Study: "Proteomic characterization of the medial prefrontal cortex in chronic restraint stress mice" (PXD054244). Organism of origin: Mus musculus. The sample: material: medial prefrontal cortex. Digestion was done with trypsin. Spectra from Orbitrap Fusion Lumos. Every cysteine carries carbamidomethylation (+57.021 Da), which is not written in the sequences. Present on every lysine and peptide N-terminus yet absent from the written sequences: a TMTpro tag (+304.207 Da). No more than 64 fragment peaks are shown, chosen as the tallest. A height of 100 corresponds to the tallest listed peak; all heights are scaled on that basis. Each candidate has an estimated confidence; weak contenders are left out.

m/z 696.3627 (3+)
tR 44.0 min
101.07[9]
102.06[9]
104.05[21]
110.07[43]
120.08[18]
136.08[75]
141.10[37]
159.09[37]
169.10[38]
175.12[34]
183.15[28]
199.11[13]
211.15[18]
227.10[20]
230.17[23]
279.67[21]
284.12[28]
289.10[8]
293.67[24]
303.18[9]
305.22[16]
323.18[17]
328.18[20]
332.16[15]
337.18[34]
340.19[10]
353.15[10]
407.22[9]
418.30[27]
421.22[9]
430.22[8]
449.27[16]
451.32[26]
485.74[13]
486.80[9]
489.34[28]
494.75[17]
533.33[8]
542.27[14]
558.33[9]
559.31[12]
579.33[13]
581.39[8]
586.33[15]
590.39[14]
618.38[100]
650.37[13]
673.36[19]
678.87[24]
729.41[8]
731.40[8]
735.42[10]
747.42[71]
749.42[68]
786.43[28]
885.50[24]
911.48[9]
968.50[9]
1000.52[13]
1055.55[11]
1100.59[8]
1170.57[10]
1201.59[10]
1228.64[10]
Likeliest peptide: GSHSWEVDVGGLPTWR
ID confidence: 0.99
Formula: C88[13C]7H140N24[15N]2O27
Intensity explained: 32%
Bonds covered: 11 of 15
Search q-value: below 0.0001
Source protein: E3 ubiquitin-protein ligase TRIM35 (Trim35, Q8C006)
Taxon: Mus musculus
Fragment annotation: [(110.07, "imm H"), (159.09, "imm W"), (175.12, "y1"), (337.18, "b4++"), (786.43, "y7"), (293.67, "b3++"), (885.50, "y8"), (328.18, "b4-H2O++"), (673.36, "b4"), (494.75, "b6++"), (449.27, "b2"), (305.22, "cleaved tag"), (586.33, "b3"), (542.27, "y4-NH3"), (485.74, "b6-H2O++"), (1000.52, "y9"), (559.31, "y4"), (1228.64, "y11"), (421.22, "b5-H2O++"), (558.33, "a3"), (102.06, "imm E"), (430.22, "b5++"), (729.41, "y6")]
Probable co-eluting peptide: LAEMPADSGYPAYLGAR (3+), giving y3 303.18, y5 579.33, b3 618.38, y6 650.37, y7 747.42, b4 749.42